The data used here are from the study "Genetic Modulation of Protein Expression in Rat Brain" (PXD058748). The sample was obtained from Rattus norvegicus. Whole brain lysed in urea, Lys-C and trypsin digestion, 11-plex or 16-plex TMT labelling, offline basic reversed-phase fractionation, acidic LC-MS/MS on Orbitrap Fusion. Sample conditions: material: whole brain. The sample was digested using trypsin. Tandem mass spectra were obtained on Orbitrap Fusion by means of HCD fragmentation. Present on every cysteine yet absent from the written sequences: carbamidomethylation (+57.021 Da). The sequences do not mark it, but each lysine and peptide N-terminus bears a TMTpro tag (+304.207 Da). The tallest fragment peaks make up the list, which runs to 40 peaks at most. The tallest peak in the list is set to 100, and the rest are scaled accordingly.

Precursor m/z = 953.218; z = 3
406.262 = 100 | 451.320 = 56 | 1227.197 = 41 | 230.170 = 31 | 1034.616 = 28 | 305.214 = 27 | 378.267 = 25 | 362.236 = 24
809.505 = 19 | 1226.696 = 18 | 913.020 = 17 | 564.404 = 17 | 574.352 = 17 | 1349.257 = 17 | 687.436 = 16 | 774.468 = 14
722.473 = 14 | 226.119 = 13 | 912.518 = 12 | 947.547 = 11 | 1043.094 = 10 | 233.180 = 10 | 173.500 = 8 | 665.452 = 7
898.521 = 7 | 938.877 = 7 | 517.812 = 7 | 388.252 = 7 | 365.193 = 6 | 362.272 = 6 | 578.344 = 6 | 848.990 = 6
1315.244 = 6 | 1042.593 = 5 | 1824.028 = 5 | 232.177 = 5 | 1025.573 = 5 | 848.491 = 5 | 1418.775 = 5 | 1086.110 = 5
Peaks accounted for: 226.119 (int(PQ)), 305.214 (cleaved tag), 378.267 (a1), 406.262 (b1), 451.320 (y1), 517.812 (y7++), 564.404 (y2), 574.352 (b3), 578.344 (b8++), 665.452 (y3), 687.436 (b4), 722.473 (y4), 774.468 (b5), 809.505 (y5), 848.491 (b13++), 848.990 (b13++ 13C), 912.518 (b14++), 913.020 (b14++ 13C), 947.547 (precursor-NH3+++), 1034.616 (y7), 1042.593 (y16++), 1043.094 (y16++ 13C), 1086.110 (y17++), 1226.696 (y20++), 1227.197 (y20++ 13C), 1824.028 (b14)
Ranking:
1. TPALSPQRPLTTQQPQSGTLK: 99%
Calculated monoisotopic mass: 2856.6318 Da
Bonds covered: 12 of 20
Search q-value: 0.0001
Protein: Synapsin-2 (Syn2, Q63537)
Protein's organism: Rattus norvegicus
Neutral mass: 2856.632 Da
Order not fixed by the main ion series: P2-A3, P6-R8, P9-Q13, P15-Q16